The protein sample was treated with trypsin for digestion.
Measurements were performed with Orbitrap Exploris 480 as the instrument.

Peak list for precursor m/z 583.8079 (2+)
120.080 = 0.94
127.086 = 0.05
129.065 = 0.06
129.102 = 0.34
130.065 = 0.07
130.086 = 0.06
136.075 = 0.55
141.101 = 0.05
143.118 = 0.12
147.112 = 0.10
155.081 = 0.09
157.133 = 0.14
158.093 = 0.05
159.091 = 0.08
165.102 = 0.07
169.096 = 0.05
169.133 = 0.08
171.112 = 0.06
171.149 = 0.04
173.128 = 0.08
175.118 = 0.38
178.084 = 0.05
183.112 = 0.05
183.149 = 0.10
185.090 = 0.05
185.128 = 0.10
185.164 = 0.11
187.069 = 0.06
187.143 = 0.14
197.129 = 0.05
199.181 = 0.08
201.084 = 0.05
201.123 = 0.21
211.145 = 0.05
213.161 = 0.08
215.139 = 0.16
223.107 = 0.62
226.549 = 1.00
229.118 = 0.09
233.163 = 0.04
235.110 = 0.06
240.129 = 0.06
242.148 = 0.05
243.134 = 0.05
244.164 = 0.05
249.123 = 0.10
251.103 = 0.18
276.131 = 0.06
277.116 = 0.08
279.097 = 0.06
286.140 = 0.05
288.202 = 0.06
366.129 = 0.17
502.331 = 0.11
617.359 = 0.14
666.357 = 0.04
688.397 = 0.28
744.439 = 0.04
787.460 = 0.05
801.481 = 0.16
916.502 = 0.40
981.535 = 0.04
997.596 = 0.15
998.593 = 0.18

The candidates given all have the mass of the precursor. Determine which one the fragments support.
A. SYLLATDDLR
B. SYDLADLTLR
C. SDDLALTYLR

Best fit: B

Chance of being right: 99%
Peaks accounted for: imm Y (136.075), y1-NH3 (158.093), y1 (175.118), a2 (223.107), b2 (251.103), y2 (288.202), b3 (366.129), y4 (502.331), y5 (617.359), y6 (688.397), y7 (801.481), y8 (916.502)